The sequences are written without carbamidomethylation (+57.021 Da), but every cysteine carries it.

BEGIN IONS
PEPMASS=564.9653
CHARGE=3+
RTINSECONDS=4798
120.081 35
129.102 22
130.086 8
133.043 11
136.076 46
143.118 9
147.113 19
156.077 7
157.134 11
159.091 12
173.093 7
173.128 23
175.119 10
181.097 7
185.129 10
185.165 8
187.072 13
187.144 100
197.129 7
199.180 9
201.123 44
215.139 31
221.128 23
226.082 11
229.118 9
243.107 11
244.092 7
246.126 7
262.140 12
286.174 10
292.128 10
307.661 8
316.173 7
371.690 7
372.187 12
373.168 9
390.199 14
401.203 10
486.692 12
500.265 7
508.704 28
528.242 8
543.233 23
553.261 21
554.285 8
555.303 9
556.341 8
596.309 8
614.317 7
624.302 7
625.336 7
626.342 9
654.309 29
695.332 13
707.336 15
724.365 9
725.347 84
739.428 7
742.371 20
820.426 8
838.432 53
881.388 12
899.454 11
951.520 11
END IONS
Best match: TIGEVNQLIATYQDK
Match probability: 99%
Molecular formula: C74H121N19O26 | Theoretical neutral mass: 1691.8730 Da | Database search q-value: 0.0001 | Protein match: Elongation factor 2 (GL50803_0017570, A8BU59) | Species: Giardia intestinalis | Precursor neutral mass: 1691.874 Da
Annotation:
  187.14 a(2)
  725.35 y(6)
  838.43 y(7)
  136.08 imm(Y)
  201.12 int(EV-CO)
  215.14 b(2)
  654.31 y(5)
  129.10 y(1)-H2O
  553.26 y(4)
  742.37 b(7)
  147.11 y(1)
  707.34 y(6)-H2O
  390.20 y(3)
  187.07 int(GE)
  262.14 y(2)
  372.19 y(3)-H2O
  157.13 int(IA-CO)
  951.52 y(8)
  243.11 int(NQ)
  185.13 int(IA)
  401.20 b(4)
  292.13 int(YQ)
  286.17 int(IAT)
  724.37 b(7)-H2O
  229.12 int(EV)
  373.17 y(3)-NH3
  130.09 y(1)-NH3
  596.31 b(6)-H2O
  820.43 y(7)-H2O
  244.09 int(QD)
  173.09 int(AT)
  614.32 b(6)
  197.13 b(2)-H2O

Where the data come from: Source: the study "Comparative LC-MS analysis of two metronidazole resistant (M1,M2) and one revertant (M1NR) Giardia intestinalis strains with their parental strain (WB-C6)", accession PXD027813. Origin (species): Giardia lamblia ATCC 50803. Recorded for this sample: material: trophozoite cells; medium: TYI-S-33; strain: WB-C6; genotype: parental, metronidazole sensitive. Peptides were generated by digestion with trypsin. MS2 spectra: HCD, acquired on Q Exactive Plus.